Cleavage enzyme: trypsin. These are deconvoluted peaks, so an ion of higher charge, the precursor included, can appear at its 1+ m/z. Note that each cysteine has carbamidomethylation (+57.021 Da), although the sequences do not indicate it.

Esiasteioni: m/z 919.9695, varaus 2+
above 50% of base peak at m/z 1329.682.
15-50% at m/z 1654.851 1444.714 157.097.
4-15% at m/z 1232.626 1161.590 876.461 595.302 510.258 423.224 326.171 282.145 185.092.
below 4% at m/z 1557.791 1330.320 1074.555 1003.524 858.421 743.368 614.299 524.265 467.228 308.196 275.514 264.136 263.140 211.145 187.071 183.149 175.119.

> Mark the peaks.
- 175.119: y1+ +R
- 467.228: y3+ +YE
- 614.299: y4+ +F
- 1003.524: y7+ +YLL
- 1074.555: y8+ +A
- 1161.590: y9+ +S
- 1232.626: y10+ +A
- 1329.682: y11+ +P
- 1444.714: y12+ +D
- 1557.791: y13+ +I
- 1654.851: y14+ +P
- 876.461: y15++ +P
- 185.092: b2+ +SP
- 282.145: b3+ +P
- 510.258: b5+ +ID
- 264.136: b3-H2O+
- 157.097: a2+
- 183.149: int(PI-CO)
- 211.145: int(PI)
- 308.196: int(PPI)
- 326.171: int(PID)
- 423.224: int(PPID)

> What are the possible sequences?
- SPPIDPASAYLLFYER (99%)

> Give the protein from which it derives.
ubiquitinyl hydrolase 1 (LOC113503194, A0A7E5WL47, Trichoplusia ni), residues 1631 to 1646 (not unique: other genes encoding it, 1).

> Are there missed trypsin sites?
No missed cleavages.